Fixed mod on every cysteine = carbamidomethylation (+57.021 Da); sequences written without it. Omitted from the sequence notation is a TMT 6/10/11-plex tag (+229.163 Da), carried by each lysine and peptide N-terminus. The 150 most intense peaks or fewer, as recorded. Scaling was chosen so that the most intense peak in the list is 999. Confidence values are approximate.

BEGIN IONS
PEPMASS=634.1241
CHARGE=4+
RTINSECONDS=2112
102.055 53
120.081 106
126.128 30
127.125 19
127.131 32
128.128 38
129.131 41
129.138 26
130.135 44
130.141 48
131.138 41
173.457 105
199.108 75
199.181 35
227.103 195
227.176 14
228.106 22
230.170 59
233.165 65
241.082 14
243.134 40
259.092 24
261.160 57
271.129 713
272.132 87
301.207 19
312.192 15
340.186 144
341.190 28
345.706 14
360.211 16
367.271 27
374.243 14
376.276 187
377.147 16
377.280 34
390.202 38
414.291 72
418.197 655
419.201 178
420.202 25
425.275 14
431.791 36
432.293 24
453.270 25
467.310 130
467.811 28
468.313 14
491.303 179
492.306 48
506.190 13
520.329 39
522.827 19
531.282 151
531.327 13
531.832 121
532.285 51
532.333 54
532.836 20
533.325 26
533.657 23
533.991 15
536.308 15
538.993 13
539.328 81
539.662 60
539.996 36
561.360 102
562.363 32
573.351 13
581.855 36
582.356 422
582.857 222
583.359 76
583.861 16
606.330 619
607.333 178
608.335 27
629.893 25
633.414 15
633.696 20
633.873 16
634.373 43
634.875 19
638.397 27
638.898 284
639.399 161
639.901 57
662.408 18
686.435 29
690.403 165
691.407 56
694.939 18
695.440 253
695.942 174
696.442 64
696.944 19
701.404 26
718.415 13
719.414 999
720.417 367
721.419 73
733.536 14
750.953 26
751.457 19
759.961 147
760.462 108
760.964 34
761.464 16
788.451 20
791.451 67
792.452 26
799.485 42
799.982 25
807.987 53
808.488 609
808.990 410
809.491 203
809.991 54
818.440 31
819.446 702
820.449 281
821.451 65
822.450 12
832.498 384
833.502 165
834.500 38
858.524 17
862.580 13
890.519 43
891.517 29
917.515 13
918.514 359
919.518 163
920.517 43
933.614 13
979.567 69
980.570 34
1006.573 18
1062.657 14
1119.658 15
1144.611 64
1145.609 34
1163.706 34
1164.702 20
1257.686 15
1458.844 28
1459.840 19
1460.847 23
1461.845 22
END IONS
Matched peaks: {"376.28": "y1", "733.54": "y2", "367.27": "y2 2+", "862.58": "y3", "431.79": "y3 2+", "933.61": "y4", "467.31": "y4 2+", "1062.66": "y5", "531.83": "y5 2+", "1163.71": "y6", "582.36": "y6 2+", "638.90": "y7 2+", "695.44": "y8 2+", "759.96": "y9 2+", "808.49": "y10 2+", "539.33": "y10 3+", "301.21": "b1", "414.29": "b2", "561.36": "b3", "690.40": "b4", "819.45": "b5", "918.51": "b6", "1144.61": "b8", "1257.69": "b9", "522.83": "y5-H2O 2+", "573.35": "y6-H2O 2+", "629.89": "y7-H2O 2+", "686.44": "y8-H2O 2+", "750.95": "y9-H2O 2+", "799.49": "y10-H2O 2+", "662.41": "a4", "791.45": "a5", "890.52": "a6", "199.11": "internal-PE-CO", "199.18": "internal-LL-CO", "227.10": "internal-PE", "227.18": "internal-LL", "233.17": "internal-LF-CO", "241.08": "internal-EE-H2O", "243.13": "internal-EL", "259.09": "internal-EE", "261.16": "internal-LF", "340.19": "internal-PEL", "390.20": "internal-LFE", "453.27": "internal-PELL", "102.06": "immonium E", "120.08": "immonium F", "230.17": "cleaved tag", "126.13": "reporter", "127.13": "reporter", "127.13": "reporter", "128.13": "reporter", "129.13": "reporter", "129.14": "reporter", "130.14": "reporter", "130.14": "reporter", "131.14": "reporter", "228.11": "internal-PE isotope", "341.19": "internal-PEL isotope", "377.28": "y1 isotope", "432.29": "y3 2+ isotope", "467.81": "y4 2+ isotope", "468.31": "y4 2+ 2nd isotope", "532.33": "y5 2+ isotope", "532.84": "y5 2+ 2nd isotope", "539.66": "y10 3+ isotope", "540.00": "y10 3+ 2nd isotope", "562.36": "b3 isotope", "582.86": "y6 2+ isotope", "583.36": "y6 2+ 2nd isotope", "583.86": "y6 2+ 3rd isotope", "639.40": "y7 2+ isotope", "639.90": "y7 2+ 2nd isotope", "691.41": "b4 isotope", "695.94": "y8 2+ isotope", "696.44": "y8 2+ 2nd isotope", "696.94": "y8 2+ 3rd isotope", "751.46": "y9-H2O 2+ isotope", "760.46": "y9 2+ isotope", "760.96": "y9 2+ 2nd isotope", "761.46": "y9 2+ 3rd isotope", "792.45": "a5 isotope", "799.98": "y10-H2O 2+ isotope", "808.99": "y10 2+ isotope", "809.49": "y10 2+ 2nd isotope", "809.99": "y10 2+ 3rd isotope", "820.45": "b5 isotope", "821.45": "b5 2nd isotope", "822.45": "b5 3rd isotope", "891.52": "a6 isotope", "919.52": "b6 isotope", "920.52": "b6 2nd isotope", "1145.61": "b8 isotope", "1164.70": "y6 isotope"}
Best candidate: ALFEEVPELLTEAEKK
Assignment confidence: almost certain
PTMs: only the fixed ones; Molecular formula: C108[13C]12H196N21[15N]3O34; Mass error: +0.5 ppm; Backbone bonds with an ion: 15 of 15; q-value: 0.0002; From protein: Bifunctional purine biosynthesis protein ATIC (ATIC, P31939); Residues: 510-525; Organism: Homo sapiens; Neutral mass: 2532.467 Da; Order taken from the database: none

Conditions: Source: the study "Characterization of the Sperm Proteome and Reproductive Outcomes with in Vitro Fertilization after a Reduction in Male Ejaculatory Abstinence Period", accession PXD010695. The material is from Homo sapiens. The study asks why semen from a short ejaculatory abstinence gives better sperm quality and IVF outcomes. Normal men gave a semen sample after 3–7 days of abstinence and a second one after 1–3 hours, and sperm proteomes and protein lysine modifications were compared between the two abstinence periods. The digestion used trypsin. Fragmentation by HCD; spectra measured on Orbitrap Fusion.